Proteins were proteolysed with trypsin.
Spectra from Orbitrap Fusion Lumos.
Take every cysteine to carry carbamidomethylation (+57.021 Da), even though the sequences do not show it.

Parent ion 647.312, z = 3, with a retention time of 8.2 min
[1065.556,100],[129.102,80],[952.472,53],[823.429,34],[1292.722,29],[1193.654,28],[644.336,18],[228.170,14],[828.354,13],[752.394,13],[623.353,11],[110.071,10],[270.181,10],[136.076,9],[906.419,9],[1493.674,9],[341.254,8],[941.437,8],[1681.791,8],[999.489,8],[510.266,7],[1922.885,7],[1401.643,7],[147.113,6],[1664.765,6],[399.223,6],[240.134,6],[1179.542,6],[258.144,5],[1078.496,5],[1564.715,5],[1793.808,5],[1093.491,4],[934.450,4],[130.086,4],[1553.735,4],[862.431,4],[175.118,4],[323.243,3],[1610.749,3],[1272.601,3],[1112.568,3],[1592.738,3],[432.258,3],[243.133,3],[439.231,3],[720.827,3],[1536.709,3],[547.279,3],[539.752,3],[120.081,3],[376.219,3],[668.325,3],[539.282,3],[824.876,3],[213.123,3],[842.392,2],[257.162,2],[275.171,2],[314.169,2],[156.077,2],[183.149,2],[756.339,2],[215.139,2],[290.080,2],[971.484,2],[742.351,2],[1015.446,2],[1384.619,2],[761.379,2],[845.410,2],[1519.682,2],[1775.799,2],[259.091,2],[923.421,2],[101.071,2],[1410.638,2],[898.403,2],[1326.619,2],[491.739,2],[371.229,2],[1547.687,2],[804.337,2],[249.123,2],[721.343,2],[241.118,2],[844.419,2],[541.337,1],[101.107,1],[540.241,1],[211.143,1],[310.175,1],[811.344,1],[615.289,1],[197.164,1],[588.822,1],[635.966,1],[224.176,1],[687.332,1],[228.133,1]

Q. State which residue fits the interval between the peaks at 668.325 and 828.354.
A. Gap of 160.029 observed, consistent with residue mass 160.031 for cysteine (C) with carbamidomethylation.

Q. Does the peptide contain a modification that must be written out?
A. Nope.

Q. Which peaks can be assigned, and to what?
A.
mz,ion
147.11,y_1 +K
275.17,y_2 +Q
376.22,y_3 +T
539.28,y_4 +Y
668.33,y_5 +E
828.35,y_6 +C
941.44,y_7 +I
1078.50,y_8 +H
539.75,y_8^2+
1179.54,y_9 +T
1326.62,y_10 +F
720.83,y_11^2+ +N
1553.74,y_12 +L
906.42,y_14^2+ +EE
258.14,b_2 +KE
761.38,b_6
862.43,b_7 +T
999.49,b_8 +H
1112.57,b_9 +I
1272.60,b_10 +C
1401.64,b_11 +E
1564.72,b_12 +Y
1793.81,b_14 +TQ
129.10,y_1-H2O
130.09,y_1-NH3
257.16,y_2-H2O
923.42,y_7-H2O
1536.71,y_12-NH3
1664.77,y_13-H2O
240.13,b_2-H2O
241.12,b_2-NH3
844.42,b_7-H2O
845.41,b_7-NH3
491.74,b_8-NH3^2+
1384.62,b_11-NH3
1547.69,b_12-NH3
824.88,b_13-NH3^2+
1775.80,b_14-H2O
101.11,a_1
101.07,Q immonium
110.07,H immonium
120.08,F immonium
136.08,Y immonium

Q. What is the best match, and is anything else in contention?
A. KEELNFTHICEYTQK
Confidence: 0.99